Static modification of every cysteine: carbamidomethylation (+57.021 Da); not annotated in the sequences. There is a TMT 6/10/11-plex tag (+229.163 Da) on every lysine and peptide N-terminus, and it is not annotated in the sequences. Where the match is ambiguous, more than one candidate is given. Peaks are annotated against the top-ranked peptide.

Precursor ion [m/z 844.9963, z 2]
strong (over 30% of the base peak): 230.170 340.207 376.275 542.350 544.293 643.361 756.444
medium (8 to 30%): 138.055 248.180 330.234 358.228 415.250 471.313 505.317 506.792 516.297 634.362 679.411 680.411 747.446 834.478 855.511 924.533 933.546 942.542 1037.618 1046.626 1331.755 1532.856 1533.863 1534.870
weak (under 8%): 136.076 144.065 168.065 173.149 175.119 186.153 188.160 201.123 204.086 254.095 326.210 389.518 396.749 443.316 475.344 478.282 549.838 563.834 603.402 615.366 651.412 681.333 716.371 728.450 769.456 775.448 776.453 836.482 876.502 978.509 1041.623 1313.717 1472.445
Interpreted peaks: 376.275 y1 +K, 505.317 y2 +E, 634.362 y3 +E, 747.446 y4 +I, 834.478 y5 +S, 933.546 y6 +V, 1046.626 y7 +I, 1331.755 y10 +GEV, 358.228 b1 +Q, 415.250 b2 +G, 544.293 b3 +E, 643.361 b4 +V, 756.444 b5 +I, 855.511 b6 +V, 942.542 b7 +S, 1313.717 b10 +IEE, 924.533 b7-H2O, 1037.618 b8-H2O, 330.234 a1, 516.297 a3, 615.366 a4, 728.450 a5, 836.482 precursor-NH3 2+, 201.123 internal-SI, 230.170 cleaved tag
Match: QGEVIVSIEEK (confidence 99%)
PTMs: only the fixed ones
Chemical formula: C69[13C]8H131N15[15N]2O24
Precursor mass error: +1.1 ppm
Share of listed intensity explained: 61%
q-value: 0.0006
Organism: Homo sapiens
Observed mass: 1687.978 Da

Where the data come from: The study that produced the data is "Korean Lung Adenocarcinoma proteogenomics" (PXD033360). The sample was obtained from Homo sapiens. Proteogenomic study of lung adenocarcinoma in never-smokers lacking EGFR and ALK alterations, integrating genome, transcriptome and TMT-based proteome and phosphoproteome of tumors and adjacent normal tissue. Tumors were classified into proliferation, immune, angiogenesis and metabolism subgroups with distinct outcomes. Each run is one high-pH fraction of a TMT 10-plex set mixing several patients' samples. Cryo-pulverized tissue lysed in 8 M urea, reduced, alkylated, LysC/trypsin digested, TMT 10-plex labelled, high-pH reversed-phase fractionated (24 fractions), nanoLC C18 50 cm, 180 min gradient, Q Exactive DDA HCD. Sample conditions: material: lung tissue; clinical group: never-smoker lung adenocarcinoma without EGFR or ALK alteration; extract: tryptic peptides, high-pH reversed-phase fraction, global proteome; fraction: 2. The digest was prepared with trypsin. Precursors were fragmented using HCD; instrument: Q Exactive.